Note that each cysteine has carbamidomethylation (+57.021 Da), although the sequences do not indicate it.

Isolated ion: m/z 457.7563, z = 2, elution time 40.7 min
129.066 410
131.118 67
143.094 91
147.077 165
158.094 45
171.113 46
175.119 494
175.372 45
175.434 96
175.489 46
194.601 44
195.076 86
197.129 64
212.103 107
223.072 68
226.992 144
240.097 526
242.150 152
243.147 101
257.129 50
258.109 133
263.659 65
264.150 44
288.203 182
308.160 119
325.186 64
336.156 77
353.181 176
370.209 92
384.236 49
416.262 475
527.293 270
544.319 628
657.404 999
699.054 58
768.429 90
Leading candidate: EQLQQLR
ID confidence: more likely than not
Other contenders: QELQQLR [less likely]
More than one sequence is compatible with the scan.
Measured neutral mass: 913.498 Da
Identified fragments (first sequence): 158.094 [y1-17]; 175.119 [y1]; 240.097 [b2-18]; 242.150 [internal QL]; 258.109 [b2]; 264.150 [y4-17(2+)]; 288.203 [y2]; 353.181 [b3-18]; 370.209 [internal QLQ]; 416.262 [y3]; 527.293 [y4-17]; 544.319 [y4]; 657.404 [y5]; 768.429 [y6-17]

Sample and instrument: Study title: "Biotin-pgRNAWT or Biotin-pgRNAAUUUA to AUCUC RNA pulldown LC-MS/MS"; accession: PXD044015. The sample originates from Homo sapiens. Sample details: material: cell lysate; extract: RNA pulldown eluate (biotinylated pgRNA bait). Cleaved with trypsin. How were the spectra acquired? On Orbitrap Exploris 480, using HCD.